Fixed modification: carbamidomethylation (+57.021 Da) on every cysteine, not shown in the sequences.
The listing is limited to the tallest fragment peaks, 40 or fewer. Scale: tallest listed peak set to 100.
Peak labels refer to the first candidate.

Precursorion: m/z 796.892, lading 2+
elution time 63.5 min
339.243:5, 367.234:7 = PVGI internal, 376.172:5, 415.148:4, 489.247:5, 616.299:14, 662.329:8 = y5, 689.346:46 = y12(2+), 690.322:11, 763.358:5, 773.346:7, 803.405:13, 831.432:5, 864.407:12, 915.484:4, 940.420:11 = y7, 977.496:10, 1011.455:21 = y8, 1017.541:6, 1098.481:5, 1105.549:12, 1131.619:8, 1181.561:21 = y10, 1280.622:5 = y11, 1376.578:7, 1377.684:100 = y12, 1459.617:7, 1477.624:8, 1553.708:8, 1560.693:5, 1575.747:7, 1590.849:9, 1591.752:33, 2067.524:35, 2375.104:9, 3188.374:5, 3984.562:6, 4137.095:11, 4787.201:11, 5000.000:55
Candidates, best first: {"SQPVGIAYDWVSDR": 0.90}
PTMs: none
Formula: C71H105N19O23
Calculated monoisotopic mass: 1591.7631 Da
Neutral mass: 1591.769 Da
Residues whose order the peaks leave open: S1-Q2, G5-I6, Y8-D9, W10-R14

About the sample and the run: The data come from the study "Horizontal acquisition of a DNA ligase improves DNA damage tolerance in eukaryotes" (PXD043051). Sample: Adineta vaga. The sample: material: whole animal soluble protein extract. Digestion enzyme: trypsin. The mass spectrometer used for acquisition was timsTOF Pro.